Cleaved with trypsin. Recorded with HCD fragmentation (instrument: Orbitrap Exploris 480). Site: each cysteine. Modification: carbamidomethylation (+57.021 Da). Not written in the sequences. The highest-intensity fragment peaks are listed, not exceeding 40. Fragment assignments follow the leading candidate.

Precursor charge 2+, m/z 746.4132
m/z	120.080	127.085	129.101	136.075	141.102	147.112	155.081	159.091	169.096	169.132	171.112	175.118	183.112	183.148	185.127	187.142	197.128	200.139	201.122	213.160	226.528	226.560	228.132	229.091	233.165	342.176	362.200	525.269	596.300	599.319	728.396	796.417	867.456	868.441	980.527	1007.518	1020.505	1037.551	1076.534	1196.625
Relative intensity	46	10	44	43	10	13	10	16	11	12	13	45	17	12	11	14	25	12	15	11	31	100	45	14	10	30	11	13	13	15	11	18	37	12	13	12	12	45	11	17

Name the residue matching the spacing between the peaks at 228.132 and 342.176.
The spacing of 114.044 matches asparagine (N), whose residue mass is 114.043.

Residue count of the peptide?
Peptide length = 14 residues.

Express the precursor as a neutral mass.
Neutral mass = 2 × (m/z − 1.00728) = 1490.812 Da.

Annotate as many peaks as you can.
129.10 -> y1-H2O; 136.08 -> imm(Y); 147.11 -> y1; 200.14 -> a2; 228.13 -> b2; 342.18 -> b3; 362.20 -> y3; 525.27 -> y4; 596.30 -> y5; 796.42 -> y7; 867.46 -> y8; 980.53 -> y9; 1037.55 -> y10

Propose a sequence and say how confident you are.
INNLGIASLAYNTK, probability 99%

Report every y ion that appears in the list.
y1, y3, y4, y5, y7, y8, y9 and y10.